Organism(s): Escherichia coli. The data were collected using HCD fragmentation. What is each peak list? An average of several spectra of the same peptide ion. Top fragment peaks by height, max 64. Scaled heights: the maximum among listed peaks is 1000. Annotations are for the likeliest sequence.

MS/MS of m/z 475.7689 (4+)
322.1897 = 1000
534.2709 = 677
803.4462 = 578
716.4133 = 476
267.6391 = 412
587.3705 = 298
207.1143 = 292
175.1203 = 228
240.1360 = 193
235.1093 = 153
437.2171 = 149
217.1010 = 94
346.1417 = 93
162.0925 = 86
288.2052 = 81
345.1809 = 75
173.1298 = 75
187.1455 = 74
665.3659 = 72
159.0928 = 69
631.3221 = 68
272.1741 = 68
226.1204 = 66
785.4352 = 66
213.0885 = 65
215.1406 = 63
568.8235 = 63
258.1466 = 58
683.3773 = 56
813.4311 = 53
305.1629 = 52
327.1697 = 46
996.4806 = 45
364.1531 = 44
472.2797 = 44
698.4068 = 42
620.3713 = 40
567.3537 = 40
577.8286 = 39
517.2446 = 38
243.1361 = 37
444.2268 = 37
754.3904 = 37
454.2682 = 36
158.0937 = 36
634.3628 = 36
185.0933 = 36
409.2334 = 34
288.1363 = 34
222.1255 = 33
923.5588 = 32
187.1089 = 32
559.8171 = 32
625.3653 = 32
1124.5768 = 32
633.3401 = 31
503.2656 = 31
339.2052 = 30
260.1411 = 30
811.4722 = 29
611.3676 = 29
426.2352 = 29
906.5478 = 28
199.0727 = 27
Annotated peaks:
- 158.0937: y1-17
- 175.1203: y1
- 185.0933: int. SP
- 187.1455: int. TL-28
- 213.0885: int. PD
- 215.1406: int. TL
- 226.1204: int. PQ
- 240.1360: b2-18
- 243.1361: int. IE
- 258.1466: b2
- 267.6391: y4(2+)
- 305.1629: y2-17
- 322.1897: y2
- 327.1697: b3-18
- 339.2052: int. PQI
- 345.1809: b3
- 426.2352: int. SPQI
- 437.2171: y3
- 454.2682: b8-17(2+)
- 472.2797: int. KIET
- 517.2446: y4-17
- 534.2709: y4
- 568.8235: b10-18(2+)
- 577.8286: b10(2+)
- 625.3653: b11-18(2+)
- 633.3401: y5
- 665.3659: b6-18
- 683.3773: b6
- 811.4722: b7
- 906.5478: b8-18
Proposed sequence: EKSPQIKIETLVPDFR
Reliability: 99%
Modified residues: none; Formula: C86H142N22O26; Calculated mass: 1899.0466 Da; Protein match: Lipoyl synthase (lipA, P60716); Location: 158-173; Species: Escherichia coli